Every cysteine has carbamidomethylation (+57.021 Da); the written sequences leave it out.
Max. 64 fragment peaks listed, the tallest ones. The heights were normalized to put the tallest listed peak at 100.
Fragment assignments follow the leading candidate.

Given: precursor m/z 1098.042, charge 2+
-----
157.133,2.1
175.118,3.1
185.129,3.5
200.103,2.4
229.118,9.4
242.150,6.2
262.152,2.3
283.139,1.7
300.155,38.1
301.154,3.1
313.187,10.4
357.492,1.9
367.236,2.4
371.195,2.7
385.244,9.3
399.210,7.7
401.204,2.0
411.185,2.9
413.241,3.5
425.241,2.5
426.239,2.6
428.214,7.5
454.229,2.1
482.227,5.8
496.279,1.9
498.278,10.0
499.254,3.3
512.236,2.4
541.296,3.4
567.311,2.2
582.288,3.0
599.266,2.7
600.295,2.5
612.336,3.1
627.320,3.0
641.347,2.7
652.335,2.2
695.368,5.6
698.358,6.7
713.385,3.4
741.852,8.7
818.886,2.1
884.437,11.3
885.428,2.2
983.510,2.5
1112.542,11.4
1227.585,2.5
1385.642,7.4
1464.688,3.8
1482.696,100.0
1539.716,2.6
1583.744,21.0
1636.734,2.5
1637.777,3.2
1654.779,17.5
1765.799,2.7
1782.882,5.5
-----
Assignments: 1482.696 y13, 300.155 b3, 1583.744 y14, 1654.779 y15, 1112.542 y9, 884.437 y7, 313.187 ALQ internal, 498.278 y4, 229.118 b2, 385.244 a4, 741.852 y13²⁺, 399.210 y3, 428.214 DALQ internal, 1385.642 y12, 698.358 y6, 242.150 LQ internal, 695.368 b7-H2O, 1464.688 y13-H2O, 413.241 b4, 185.129 AL internal, 713.385 b7, 541.296 b5, 612.336 b6, 175.118 y1, 627.320 y5, 1765.799 y16-NH3, 599.266 PGTDEV internal, 983.510 y8, 1227.585 y10, 200.103 QA internal, 262.152 y2, 818.886 y15-H2O²⁺, 157.133 AL-CO internal
Best candidate: LDALQATPGTDEVWAEVHSR
Estimated probability: 0.99
PTMs: none
Share of listed intensity explained: 84%
Backbone bonds with an ion: 17 of 19
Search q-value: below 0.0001
Protein: Alginate export domain-containing protein (MXAN_5375, Q1D1E8)
Position in protein: 88-107
Organism: Myxococcus xanthus
Neutral mass: 2194.069 Da
Order not shown by the fragments: L1-D2, G9-T10

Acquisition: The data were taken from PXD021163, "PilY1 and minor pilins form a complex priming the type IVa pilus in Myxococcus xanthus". The sample is from Myxococcus xanthus DK 1622. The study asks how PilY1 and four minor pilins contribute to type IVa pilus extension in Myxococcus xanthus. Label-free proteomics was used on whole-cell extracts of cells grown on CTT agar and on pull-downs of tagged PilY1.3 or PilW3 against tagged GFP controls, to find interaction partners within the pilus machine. Experimental condition: strain: DK1622 derivative. Digestion was done with trypsin. The mass spectrometer was Q Exactive.